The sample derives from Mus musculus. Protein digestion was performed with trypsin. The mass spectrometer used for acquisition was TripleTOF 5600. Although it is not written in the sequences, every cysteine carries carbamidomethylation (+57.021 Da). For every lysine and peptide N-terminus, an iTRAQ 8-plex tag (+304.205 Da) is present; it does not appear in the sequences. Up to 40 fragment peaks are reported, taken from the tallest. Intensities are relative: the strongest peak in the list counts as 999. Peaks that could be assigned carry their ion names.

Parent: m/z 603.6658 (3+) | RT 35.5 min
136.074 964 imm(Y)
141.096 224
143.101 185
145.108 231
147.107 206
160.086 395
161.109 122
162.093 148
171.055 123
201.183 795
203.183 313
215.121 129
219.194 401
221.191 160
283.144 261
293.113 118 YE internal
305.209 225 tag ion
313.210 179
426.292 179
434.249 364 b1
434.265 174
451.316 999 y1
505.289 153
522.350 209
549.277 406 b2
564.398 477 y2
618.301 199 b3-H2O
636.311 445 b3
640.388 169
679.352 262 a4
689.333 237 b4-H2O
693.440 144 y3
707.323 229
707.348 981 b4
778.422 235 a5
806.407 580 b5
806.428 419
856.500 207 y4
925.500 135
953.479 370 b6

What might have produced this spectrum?
EDSAVFYELK, very strong, 99%

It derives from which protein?
Probable ATP-dependent RNA helicase DDX23 (Ddx23, D3Z0M9), residues 770 to 779.

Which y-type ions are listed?
y1, y2, y3 and y4.

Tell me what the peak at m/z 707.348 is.
What appears at m/z 707.348 is b4, namely the first 4 residues (EDSA), charge 1+.